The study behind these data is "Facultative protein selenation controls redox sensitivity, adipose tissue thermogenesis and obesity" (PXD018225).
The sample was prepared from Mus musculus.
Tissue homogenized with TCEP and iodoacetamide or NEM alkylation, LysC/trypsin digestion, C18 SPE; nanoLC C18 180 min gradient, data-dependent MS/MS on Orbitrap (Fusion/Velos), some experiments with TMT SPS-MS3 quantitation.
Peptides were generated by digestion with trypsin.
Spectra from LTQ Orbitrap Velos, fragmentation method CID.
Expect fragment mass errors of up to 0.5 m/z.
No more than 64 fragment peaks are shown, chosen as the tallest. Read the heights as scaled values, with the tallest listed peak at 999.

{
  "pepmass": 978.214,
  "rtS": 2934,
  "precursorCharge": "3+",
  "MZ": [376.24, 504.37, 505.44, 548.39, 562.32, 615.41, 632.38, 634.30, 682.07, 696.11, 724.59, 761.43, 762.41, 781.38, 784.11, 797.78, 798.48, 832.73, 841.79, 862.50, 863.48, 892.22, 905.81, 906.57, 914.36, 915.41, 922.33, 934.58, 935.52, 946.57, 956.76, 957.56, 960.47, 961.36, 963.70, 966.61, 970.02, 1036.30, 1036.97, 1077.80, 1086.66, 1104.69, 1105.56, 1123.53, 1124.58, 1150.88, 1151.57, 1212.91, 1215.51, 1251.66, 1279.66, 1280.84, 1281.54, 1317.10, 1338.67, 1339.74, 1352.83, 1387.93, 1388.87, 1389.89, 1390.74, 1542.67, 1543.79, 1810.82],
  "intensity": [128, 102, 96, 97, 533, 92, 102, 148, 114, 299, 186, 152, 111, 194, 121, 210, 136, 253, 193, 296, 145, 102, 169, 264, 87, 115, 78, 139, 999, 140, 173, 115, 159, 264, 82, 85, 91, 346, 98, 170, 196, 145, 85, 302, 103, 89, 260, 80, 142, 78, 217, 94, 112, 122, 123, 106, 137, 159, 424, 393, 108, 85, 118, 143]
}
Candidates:
1. (+229.16)-AAHK(+229.16)QEPGLGFSFELTEQQK(+229.16) 0.99
Chemical formula: C124[13C]12H213N30[15N]3O38 | Theoretical neutral mass: 2931.6063 Da | Measured neutral mass: 2931.620 Da | Residues whose order the peaks leave open: K4-Q5, P7-L9, E14-L15
What each peak is:
562.32: b6^2+
1036.30: b15^2+
1123.53: b6
696.11: b9^2+
862.50: y5
1151.57: b17^2+
1279.66: b19^2+
797.78: b11^2+
1086.66: b16^2+ or y7-H2O
841.79: b12^2+
724.59: b10^2+
1077.80: b16-H2O^2+
905.81: y14^2+
761.43: y4
863.48: y5 iso1
1104.69: y7
1215.51: b18^2+
376.24: y1
1338.67: y9
1317.10: y19^2+
915.41: b13^2+
1281.54: y18^2+
1339.74: y9 iso1
1124.58: b6 iso1
632.38: y3
504.37: y2
615.41: y3-NH3
970.02: y15^2+
966.61: a5
1105.56: y7 iso1
1542.67: y11
1212.91: y17^2+
1251.66: y8